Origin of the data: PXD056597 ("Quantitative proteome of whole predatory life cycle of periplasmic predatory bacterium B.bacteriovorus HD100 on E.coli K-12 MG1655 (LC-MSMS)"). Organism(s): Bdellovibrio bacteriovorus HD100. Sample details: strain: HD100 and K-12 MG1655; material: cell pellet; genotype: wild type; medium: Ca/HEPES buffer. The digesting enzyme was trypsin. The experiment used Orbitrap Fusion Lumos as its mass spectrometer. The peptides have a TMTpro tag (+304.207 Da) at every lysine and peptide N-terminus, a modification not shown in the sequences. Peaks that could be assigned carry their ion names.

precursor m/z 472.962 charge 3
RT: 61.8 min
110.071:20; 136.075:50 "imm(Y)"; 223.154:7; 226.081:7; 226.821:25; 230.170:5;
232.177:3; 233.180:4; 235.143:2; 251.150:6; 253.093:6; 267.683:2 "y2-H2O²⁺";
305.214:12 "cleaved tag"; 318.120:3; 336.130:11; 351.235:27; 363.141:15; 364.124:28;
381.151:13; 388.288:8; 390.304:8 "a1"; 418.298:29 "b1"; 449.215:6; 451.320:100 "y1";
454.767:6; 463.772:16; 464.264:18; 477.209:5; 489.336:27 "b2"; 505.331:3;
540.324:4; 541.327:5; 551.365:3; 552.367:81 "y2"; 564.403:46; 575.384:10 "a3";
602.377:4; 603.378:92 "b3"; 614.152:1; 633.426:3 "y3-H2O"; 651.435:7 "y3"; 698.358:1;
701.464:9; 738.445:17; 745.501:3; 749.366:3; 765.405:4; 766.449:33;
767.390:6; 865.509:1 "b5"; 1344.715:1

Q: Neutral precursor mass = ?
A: Subtract 1.00728 from the m/z and multiply the result by 3: 1415.864 Da.

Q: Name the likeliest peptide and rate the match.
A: IANYVTK
Probability: 0.99